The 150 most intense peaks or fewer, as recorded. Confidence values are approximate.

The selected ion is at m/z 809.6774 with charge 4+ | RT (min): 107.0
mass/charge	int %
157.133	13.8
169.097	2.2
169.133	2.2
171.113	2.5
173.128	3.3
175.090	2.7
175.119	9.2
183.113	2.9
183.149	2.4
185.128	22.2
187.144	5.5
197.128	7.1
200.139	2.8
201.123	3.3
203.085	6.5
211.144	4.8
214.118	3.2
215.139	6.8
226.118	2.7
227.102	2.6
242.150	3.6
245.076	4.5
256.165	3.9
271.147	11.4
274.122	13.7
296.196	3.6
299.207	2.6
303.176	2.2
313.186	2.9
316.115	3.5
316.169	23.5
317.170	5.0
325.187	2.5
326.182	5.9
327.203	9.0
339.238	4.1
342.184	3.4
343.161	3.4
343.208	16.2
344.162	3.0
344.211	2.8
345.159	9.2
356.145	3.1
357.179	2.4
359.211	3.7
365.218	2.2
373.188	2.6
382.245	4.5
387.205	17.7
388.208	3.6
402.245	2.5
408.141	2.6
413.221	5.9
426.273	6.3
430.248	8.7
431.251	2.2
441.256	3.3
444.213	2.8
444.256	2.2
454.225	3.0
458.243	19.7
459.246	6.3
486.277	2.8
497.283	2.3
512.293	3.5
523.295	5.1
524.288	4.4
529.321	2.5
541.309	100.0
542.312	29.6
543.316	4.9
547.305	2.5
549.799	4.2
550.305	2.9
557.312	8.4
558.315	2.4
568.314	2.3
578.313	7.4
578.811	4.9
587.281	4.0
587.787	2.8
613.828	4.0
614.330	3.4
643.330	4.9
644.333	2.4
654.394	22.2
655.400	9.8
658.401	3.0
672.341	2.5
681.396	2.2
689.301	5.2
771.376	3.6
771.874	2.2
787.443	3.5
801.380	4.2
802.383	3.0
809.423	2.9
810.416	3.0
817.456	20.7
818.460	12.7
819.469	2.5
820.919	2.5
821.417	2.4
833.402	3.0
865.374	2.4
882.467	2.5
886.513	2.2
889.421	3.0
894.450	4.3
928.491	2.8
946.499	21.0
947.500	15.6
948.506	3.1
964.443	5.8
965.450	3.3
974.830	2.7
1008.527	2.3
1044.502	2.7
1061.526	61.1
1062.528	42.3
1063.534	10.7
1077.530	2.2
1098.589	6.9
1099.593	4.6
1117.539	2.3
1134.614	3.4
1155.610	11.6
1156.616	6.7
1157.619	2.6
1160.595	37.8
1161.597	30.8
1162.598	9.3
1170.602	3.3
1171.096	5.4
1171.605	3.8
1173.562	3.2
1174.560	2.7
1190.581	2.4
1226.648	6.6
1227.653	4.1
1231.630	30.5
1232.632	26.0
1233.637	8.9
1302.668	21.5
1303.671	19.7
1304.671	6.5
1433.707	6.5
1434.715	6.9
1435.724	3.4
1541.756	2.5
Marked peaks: 175.119 = y1, 187.144 = a2, 197.128 = b2-H2O, 215.139 = b2, 296.196 = b3-H2O, 303.176 = y2, 402.245 = y3, 549.799 = y9^2+, 550.305 = y9^2+ iso1, 578.313 = y10^2+, 578.811 = y10^2+ iso1, 613.828 = y11^2+, 614.330 = y11^2+ iso1, 658.401 = y5, 771.376 = y14^2+, 771.874 = y14^2+ iso1, 787.443 = y6, 820.919 = y15^2+, 821.417 = y15^2+ iso1, 886.513 = y7, 894.450 = y16^2+, 1098.589 = y9, 1099.593 = y9 iso1, 1155.610 = y10, 1156.616 = y10 iso1, 1157.619 = y10 iso2, 1170.602 = y21^2+, 1171.096 = y21^2+ iso1, 1171.605 = y21^2+ iso2, 1226.648 = y11, 1227.653 = y11 iso1, 1541.756 = y14
Sequences that fit:
- LTVGADPLKPQVEVFVDEAAGPDVEQKVQR selected as M+1, 90%
Modified residues: none | Calculated monoisotopic mass: 3233.6932 Da | Residues the ladder does not order: L1-T2, V3-K9, P10-V14, D17-A19, P22-D23, Q26-K27
Probably mixed in: ALMAAVDEYIPTPAR [z=2] - 185.128 = b2, 316.169 = b3, 343.208 = y3, 387.205 = b4, 444.256 = y4, 458.243 = b5, 541.309 = y5, 557.312 = b6, 654.394 = y6, 672.341 = b7, 801.380 = b8, 817.456 = y7, 946.499 = y8, 964.443 = b9, 1061.526 = y9, 1077.530 = b10, 1160.595 = y10, 1231.630 = y11, 1302.668 = y12, 1433.707 = y13

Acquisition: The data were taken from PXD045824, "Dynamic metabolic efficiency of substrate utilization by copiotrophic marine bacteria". Organisms in this study: Alteromonas macleodii and Ruegeria pomeroyi DSS-3. Sample conditions: strain: DSS-3; material: cells; medium: glucose + acetate. Digestion protease: trypsin. Acquired on Orbitrap Fusion.